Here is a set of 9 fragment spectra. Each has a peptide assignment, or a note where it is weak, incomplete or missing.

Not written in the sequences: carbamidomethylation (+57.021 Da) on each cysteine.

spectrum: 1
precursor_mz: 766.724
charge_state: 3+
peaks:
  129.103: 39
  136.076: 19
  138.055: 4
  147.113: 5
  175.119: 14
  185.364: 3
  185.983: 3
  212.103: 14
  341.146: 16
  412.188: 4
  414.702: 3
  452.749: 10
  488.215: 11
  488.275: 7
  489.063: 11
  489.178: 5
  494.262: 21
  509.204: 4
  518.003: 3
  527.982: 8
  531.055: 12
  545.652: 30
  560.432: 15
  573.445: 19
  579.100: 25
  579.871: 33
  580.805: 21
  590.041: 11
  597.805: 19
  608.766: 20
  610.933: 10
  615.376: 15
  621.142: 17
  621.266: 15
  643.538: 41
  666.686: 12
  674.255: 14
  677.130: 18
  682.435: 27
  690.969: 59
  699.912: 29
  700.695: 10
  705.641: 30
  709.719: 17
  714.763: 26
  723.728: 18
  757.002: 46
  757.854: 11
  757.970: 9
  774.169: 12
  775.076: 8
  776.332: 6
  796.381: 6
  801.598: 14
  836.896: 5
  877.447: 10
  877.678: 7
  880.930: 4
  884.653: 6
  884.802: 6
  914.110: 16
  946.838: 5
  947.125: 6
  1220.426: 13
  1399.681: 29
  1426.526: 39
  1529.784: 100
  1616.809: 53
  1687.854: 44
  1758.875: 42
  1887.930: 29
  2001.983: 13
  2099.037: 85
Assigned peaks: 136.076 -> immonium Y; 175.119 -> y1+; 341.146 -> internal PNE; 1529.784 -> y13+; 1616.809 -> y14+; 1687.854 -> y15+; 1758.875 -> y16+; 1887.930 -> y17+; 2001.983 -> y18+; 2099.037 -> y19+
Best candidate: AKPNEAASPYPQQQTRPTSAR (confidence 90%)
Measured neutral mass: 2297.150 Da

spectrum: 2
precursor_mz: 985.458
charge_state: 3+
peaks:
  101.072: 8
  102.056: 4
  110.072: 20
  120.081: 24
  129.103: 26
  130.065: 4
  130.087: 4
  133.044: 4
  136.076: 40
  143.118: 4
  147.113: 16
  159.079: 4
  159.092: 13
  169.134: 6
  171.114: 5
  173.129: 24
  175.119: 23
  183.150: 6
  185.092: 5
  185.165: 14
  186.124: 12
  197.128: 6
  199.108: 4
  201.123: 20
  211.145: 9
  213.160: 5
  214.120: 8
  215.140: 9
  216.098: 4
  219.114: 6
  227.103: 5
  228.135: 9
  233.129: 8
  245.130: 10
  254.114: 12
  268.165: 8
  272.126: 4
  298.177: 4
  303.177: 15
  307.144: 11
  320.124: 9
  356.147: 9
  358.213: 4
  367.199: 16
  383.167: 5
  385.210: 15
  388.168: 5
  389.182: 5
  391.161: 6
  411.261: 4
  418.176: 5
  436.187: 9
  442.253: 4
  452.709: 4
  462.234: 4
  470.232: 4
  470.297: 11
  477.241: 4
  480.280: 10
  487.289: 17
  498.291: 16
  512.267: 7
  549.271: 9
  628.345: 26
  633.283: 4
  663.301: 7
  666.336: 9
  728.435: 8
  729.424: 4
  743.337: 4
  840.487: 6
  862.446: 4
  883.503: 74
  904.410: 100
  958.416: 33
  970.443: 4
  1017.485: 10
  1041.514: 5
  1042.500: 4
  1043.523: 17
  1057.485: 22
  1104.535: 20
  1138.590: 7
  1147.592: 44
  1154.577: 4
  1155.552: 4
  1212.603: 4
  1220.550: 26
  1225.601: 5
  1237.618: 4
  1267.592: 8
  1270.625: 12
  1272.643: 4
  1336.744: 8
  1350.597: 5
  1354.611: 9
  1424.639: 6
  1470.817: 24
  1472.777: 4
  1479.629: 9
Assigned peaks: 102.056 -> immonium E; 129.103 -> y1-H2O+; 130.087 -> y1-NH3+; 133.044 -> immonium C(cam); 136.076 -> immonium Y; 147.113 -> y1+; 173.129 -> a2+; 201.123 -> b2+; 216.098 -> internal SAG; 298.177 -> internal SLP; 307.144 -> y2+; 356.147 -> internal PEE; 388.168 -> internal LNC; 418.176 -> y3-H2O+; 436.187 -> y3+; 452.709 -> y7++; 549.271 -> y4+; 904.410 -> y7+; 1017.485 -> y8+; 1104.535 -> y9+; 1267.592 -> y10+; 1354.611 -> y11+
Best candidate: TVSAGDELNVNLNCLSYSLPEEIECK (confidence 90%)
Measured neutral mass: 2953.352 Da

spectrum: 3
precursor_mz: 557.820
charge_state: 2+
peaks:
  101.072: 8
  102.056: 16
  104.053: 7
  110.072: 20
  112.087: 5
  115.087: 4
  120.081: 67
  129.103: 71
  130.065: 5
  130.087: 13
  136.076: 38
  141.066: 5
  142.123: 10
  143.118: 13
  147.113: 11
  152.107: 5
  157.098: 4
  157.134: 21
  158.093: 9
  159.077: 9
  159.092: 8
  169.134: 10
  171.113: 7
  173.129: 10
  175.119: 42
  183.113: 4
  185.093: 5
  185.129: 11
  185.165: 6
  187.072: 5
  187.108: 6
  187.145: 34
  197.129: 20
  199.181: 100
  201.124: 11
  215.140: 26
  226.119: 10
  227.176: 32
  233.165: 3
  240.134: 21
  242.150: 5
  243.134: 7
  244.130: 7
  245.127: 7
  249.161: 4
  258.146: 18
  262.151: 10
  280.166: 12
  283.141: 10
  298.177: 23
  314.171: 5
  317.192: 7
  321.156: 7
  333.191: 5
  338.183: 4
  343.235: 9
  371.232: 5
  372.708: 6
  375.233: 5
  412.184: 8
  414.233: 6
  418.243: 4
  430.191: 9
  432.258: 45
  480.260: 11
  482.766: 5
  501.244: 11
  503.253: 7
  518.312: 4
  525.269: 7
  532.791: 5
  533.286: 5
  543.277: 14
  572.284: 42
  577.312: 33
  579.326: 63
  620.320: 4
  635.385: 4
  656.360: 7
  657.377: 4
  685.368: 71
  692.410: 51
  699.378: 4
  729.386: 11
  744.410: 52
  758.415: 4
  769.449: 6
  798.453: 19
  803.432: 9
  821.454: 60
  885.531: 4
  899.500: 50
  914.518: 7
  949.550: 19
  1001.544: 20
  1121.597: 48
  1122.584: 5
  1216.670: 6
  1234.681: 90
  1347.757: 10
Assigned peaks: 112.087 -> immonium R-NH3; 136.076 -> immonium Y; 158.093 -> y1-NH3+; 175.119 -> y1+; 187.145 -> a2+; 197.129 -> b2-H2O+; 215.140 -> b2+; 298.177 -> b3-H2O+; 321.156 -> y2-NH3+; 338.183 -> y2+; 501.244 -> y3+; 572.284 -> y4+; 685.368 -> y5+; 798.453 -> y6+; 899.500 -> y7+
Best candidate: LTTILAYYR at M+1 (confidence 90%)
Measured neutral mass: 1113.625 Da (M+1 peak)

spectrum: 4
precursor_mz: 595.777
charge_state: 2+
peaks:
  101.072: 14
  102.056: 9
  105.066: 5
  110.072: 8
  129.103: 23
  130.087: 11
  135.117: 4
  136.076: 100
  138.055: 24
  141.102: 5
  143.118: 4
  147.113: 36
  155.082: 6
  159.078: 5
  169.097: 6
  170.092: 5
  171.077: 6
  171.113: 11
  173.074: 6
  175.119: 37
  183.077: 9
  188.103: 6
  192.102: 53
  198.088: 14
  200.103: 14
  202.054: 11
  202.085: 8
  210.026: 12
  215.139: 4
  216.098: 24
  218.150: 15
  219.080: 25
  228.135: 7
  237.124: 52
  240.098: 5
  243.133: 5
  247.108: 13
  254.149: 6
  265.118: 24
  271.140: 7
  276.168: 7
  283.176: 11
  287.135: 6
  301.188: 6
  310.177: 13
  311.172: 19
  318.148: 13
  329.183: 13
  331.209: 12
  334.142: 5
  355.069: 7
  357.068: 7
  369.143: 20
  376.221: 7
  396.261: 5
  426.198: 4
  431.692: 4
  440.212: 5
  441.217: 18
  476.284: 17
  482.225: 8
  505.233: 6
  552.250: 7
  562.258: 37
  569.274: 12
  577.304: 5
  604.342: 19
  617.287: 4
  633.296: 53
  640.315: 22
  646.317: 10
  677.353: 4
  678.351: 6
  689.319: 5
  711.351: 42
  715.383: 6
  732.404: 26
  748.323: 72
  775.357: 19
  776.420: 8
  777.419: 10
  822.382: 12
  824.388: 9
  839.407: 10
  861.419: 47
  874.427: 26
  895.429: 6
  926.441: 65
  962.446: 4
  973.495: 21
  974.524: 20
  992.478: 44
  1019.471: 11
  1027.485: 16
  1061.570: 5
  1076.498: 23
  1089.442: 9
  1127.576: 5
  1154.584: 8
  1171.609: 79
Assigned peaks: 101.072 -> immonium Q; 129.103 -> y1-H2O+; 130.087 -> y1-NH3+; 136.076 -> immonium Y; 147.113 -> y1+; 237.124 -> a2+; 247.108 -> b2-H2O+; 265.118 -> b2+; 271.140 -> internal QAA; 287.135 -> internal SQA; 310.177 -> y2+; 334.142 -> b3-H2O+; 441.217 -> y3+; 552.250 -> y4-NH3+; 569.274 -> y4+; 640.315 -> y5+; 711.351 -> y6+; 822.382 -> y7-NH3+; 839.407 -> y7+; 926.441 -> y8+; 1027.485 -> y9+
Best candidate: YTSQAAQMYK (confidence 99%)
Measured neutral mass: 1189.539 Da

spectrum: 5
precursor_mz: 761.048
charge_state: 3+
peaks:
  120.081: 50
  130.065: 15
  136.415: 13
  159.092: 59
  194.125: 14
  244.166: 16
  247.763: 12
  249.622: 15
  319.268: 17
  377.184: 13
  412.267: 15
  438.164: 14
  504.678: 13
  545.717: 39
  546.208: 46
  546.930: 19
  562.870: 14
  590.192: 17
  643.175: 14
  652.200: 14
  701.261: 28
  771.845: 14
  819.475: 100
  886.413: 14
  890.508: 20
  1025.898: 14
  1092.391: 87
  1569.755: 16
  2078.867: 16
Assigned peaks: 120.081 -> immonium F; 652.200 -> b5+; 819.475 -> y8+; 890.508 -> y9+
Best candidate: CFNDDIQGTGAVIAAGFLNAVK (confidence 60%); alternatively other (confidence 40%)
Measured neutral mass: 2280.122 Da

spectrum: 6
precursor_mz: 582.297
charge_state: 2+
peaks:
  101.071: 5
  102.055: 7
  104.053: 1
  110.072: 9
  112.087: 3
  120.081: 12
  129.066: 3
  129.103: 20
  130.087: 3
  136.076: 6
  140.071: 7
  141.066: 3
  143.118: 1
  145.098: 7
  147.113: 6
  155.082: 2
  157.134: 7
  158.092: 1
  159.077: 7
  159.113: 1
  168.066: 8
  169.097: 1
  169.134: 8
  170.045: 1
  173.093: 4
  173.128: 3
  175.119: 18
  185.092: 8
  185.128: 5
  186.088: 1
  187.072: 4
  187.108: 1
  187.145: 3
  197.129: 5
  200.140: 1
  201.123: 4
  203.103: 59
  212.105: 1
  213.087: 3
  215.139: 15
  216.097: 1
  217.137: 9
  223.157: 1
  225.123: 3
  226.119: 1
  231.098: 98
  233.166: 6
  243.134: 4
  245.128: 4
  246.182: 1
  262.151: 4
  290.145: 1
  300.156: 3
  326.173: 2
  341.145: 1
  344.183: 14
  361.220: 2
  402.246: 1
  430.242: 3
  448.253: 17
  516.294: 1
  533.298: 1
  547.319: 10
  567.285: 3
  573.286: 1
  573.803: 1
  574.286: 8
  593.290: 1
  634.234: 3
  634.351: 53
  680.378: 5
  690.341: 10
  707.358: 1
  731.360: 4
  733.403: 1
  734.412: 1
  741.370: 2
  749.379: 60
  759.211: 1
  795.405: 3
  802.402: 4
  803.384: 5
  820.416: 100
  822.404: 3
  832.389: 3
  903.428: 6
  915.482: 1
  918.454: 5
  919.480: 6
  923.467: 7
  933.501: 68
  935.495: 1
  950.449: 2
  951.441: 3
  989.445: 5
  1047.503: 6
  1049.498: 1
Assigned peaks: 102.055 -> immonium E; 112.087 -> immonium R-NH3; 157.134 -> internal IA-CO; 158.092 -> y1-NH3+; 159.077 -> internal AD-CO; 159.113 -> internal SV-CO; 169.097 -> internal SV-H2O; 175.119 -> y1+; 185.128 -> internal IA; 187.072 -> internal AD; 187.108 -> internal SV; 203.103 -> a2+; 213.087 -> b2-H2O+; 215.139 -> internal EI-CO; 225.123 -> internal EI-H2O; 231.098 -> b2+; 243.134 -> internal EI; 245.128 -> y2-NH3+; 262.151 -> y2+; 300.156 -> internal IAD; 326.173 -> b3-H2O+; 344.183 -> b3+; 361.220 -> y3+; 430.242 -> y4-H2O+; 448.253 -> y4+; 547.319 -> y5+; 634.351 -> y6+; 749.379 -> y7+; 802.402 -> y8-H2O+; 803.384 -> b8+; 820.416 -> y8+; 915.482 -> y9-H2O+; 933.501 -> y9+
Best candidate: TEIADSVSVSR (confidence 99%)
Measured neutral mass: 1162.579 Da

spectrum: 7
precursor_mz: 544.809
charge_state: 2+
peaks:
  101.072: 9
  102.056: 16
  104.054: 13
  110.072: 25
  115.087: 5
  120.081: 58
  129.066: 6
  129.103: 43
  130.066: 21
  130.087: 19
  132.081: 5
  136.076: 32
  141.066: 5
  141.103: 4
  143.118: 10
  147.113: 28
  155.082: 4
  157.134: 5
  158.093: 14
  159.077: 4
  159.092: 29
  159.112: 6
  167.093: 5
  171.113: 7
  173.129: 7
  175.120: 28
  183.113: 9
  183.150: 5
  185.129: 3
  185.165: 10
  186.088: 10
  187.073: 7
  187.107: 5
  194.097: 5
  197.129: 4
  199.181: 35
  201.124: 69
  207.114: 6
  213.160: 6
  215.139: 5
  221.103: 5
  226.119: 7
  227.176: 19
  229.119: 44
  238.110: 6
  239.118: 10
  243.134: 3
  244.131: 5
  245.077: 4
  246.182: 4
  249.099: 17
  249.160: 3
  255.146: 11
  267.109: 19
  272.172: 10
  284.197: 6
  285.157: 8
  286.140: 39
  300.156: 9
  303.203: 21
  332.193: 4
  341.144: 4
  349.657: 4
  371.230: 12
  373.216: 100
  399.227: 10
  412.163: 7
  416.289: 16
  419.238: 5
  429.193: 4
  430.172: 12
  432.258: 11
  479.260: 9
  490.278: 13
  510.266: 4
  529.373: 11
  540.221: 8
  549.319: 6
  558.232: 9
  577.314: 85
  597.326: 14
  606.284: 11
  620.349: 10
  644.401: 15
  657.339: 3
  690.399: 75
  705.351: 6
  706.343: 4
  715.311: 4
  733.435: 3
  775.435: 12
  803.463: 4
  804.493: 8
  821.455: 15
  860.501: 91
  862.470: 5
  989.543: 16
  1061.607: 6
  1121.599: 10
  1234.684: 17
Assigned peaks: 102.056 -> immonium E; 120.081 -> immonium F; 158.093 -> y1-NH3+; 175.120 -> y1+; 201.124 -> a2+; 229.119 -> b2+; 255.146 -> y2-NH3+; 272.172 -> y2+; 284.197 -> internal GLL; 286.140 -> b3+; 300.156 -> internal EGL; 371.230 -> a4+; 399.227 -> b4+; 419.238 -> y3+; 490.278 -> y4+; 577.314 -> y5+; 690.399 -> y6+; 860.501 -> y8+; 989.543 -> y9+
Best candidate: VEGLLSAFPR (confidence 99%)
Measured neutral mass: 1087.603 Da

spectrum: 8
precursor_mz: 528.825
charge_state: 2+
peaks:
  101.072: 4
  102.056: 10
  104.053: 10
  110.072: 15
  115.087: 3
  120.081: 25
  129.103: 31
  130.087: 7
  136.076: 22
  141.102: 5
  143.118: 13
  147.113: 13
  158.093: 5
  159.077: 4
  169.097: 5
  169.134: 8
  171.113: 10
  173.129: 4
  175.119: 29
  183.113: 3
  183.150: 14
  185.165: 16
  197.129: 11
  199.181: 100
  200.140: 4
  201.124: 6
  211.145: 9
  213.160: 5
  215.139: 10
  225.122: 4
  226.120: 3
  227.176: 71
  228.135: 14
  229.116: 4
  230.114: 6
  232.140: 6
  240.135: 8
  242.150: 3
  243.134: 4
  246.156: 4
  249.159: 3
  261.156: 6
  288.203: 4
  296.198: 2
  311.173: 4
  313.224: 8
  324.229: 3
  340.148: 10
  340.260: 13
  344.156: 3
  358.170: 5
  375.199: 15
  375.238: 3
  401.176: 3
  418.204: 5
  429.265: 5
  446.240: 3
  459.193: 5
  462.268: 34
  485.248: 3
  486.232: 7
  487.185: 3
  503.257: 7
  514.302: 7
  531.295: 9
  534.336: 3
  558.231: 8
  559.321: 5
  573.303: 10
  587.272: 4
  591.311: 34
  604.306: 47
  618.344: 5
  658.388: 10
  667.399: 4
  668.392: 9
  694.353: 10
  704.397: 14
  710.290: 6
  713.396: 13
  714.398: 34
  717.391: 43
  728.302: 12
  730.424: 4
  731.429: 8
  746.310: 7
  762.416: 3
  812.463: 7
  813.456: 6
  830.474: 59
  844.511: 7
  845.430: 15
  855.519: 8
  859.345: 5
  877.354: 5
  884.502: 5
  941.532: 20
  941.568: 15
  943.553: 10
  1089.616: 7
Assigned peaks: 101.072 -> immonium Q; 129.103 -> y1-H2O+; 130.087 -> y1-NH3+; 147.113 -> y1+; 199.181 -> a2+; 227.176 -> b2+; 261.156 -> y2+; 340.260 -> b3+; 344.156 -> internal TQN; 358.170 -> y3-NH3+; 375.199 -> y3+; 485.248 -> y4-H2O+; 486.232 -> y4-NH3+; 503.257 -> y4+; 604.306 -> y5+; 717.391 -> y6+; 812.463 -> y7-H2O+; 830.474 -> y7+; 943.553 -> y8+
Best candidate: LLLLTQNNK (confidence 99%)
Measured neutral mass: 1055.635 Da

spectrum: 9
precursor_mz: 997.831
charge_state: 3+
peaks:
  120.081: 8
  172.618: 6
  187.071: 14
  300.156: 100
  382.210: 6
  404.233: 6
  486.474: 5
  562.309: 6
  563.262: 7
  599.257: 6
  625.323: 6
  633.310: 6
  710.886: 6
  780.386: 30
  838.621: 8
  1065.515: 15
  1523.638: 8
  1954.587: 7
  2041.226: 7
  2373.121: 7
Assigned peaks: 120.081 -> immonium F; 187.071 -> b2+; 300.156 -> b3+; 633.310 -> y5+; 780.386 -> y6+; 1065.515 -> y9+
Best candidate: DALVPLTQGFQGIQANDASGLDFEEISR (confidence 60%); alternatively other (confidence 40%)
Measured neutral mass: 2990.471 Da

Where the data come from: The sample material stems from Trypanosoma brucei. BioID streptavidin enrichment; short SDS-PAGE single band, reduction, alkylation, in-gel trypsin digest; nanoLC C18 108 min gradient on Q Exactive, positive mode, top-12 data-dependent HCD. Protein digestion was performed with trypsin. Instrument | Q Exactive. Charge deconvolution was applied to those fragments whose charge was readable.